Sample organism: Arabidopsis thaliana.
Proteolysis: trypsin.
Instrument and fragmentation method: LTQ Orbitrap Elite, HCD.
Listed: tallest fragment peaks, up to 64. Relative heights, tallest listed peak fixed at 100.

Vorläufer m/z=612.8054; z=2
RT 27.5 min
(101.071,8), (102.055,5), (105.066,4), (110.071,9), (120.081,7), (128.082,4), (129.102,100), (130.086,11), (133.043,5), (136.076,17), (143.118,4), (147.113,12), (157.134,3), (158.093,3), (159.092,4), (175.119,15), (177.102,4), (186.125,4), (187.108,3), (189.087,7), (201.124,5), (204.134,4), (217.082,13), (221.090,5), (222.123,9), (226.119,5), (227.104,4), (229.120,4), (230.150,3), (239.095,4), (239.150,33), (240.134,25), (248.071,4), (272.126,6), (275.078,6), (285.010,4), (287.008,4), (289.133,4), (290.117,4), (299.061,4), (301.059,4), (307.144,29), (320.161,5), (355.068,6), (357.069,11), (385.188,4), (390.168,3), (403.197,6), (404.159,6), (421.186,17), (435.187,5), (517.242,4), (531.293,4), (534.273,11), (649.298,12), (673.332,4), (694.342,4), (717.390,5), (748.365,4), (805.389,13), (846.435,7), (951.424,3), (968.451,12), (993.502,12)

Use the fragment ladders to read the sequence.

The uncharged mass of the precursor at m/z 612.8054 (2+) is 1223.596 Da.

Starting from water plus a proton (19.018), the y series reads from the C-terminus:
y1 147.113: +128.095 = K
y2 307.144: +160.031 = C(+57.02)
y3 421.186: +114.042 = N
y4 534.273: +113.087 = L/I
y5 649.298: +115.025 = D
y6 748.365: +99.067 = V
y7 805.389: +57.024 = G
y8 968.451: +163.062 = Y
Mass difference, last y ion to MH+: 256.15 = maybe K + Q; order not shown

From these steps alone: <256.15>YGVDLNC(cam)K. L is written for L/I.

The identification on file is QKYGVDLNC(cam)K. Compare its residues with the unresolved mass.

QK weighs 256.154, for the gap of 256.15.
Calculated mass 1223.597 Da; observed 1223.596 Da.

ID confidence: secure, 99%
Matched peaks:
* 101.071 = a1
* 129.102 = y1-H2O
* 130.086 = y1-NH3
* 133.043 = immonium C(cam)
* 136.076 = immonium Y
* 147.113 = y1
* 201.124 = internal DL-CO
* 221.090 = internal YG
* 229.120 = internal DL
* 239.150 = b2-H2O
* 240.134 = b2-NH3
* 272.126 = internal GVD
* 289.133 = y2-H2O
* 290.117 = y2-NH3
* 307.144 = y2
* 320.161 = internal YGV
* 403.197 = y7++
* 404.159 = y3-NH3
* 421.186 = y3
* 435.187 = internal YGVD
* 517.242 = y4-NH3
* 534.273 = y4
* 649.298 = y5
* 673.332 = b6-H2O
* 748.365 = y6
* 805.389 = y7
* 951.424 = y8-NH3
* 968.451 = y8